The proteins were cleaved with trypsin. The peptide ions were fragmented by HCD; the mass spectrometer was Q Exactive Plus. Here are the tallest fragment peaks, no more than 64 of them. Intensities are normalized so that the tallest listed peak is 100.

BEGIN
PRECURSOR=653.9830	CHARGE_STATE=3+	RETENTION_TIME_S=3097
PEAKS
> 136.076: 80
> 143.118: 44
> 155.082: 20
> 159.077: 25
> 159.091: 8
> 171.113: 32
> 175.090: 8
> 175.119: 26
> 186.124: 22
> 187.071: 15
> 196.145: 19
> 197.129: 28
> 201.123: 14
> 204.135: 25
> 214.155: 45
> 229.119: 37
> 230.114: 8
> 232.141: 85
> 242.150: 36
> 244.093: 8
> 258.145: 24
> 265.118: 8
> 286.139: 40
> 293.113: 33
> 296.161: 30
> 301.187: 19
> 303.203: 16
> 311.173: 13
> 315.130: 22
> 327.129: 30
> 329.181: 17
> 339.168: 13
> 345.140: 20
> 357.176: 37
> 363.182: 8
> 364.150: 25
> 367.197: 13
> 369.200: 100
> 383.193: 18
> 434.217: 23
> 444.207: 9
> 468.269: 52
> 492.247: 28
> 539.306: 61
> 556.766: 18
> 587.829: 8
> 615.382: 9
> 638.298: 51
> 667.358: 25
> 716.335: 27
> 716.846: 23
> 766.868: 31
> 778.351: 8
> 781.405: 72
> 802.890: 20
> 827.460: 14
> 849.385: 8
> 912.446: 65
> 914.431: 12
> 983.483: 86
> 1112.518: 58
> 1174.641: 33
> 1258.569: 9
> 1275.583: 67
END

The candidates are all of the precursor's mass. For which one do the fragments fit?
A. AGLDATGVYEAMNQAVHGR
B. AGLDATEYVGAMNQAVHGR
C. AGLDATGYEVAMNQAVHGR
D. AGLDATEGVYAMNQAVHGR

A. Totals of matched b and y ions: 18 for A, 14 for B, 14 for C and 14 for D.

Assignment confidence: 0.99
Fragment matches:
136.076 → immonium Y
143.118 → internal-GL-CO
159.077 → internal-TG
171.113 → internal-GL
175.119 → y_1
187.071 → internal-DA
201.123 → internal-LD-CO
214.155 → a_3
229.119 → internal-LD
230.114 → internal-ATG
232.141 → y_2
242.150 → b_3
258.145 → internal-TGV
265.118 → internal-YE-CO
286.139 → internal-GLD
293.113 → internal-YE
329.181 → a_4
339.168 → b_4-H2O
345.140 → internal-DATG
357.176 → b_4
364.150 → internal-YEA
369.200 → y_3
468.269 → y_4
492.247 → y_9++
539.306 → y_5
556.766 → y_10++
638.298 → y_11++
667.358 → y_6
716.335 → y_13++
766.868 → y_14++
781.405 → y_7
912.446 → y_8
983.483 → y_9
1112.518 → y_10
1258.569 → y_11-NH3
1275.583 → y_11
Another precursor seems to contribute: IKLDNPGWYVRPTLIADTQAGMR/4 at m/z 654.60, with y_3 363.182, y_4 434.217, y_7 778.351, y_8 849.385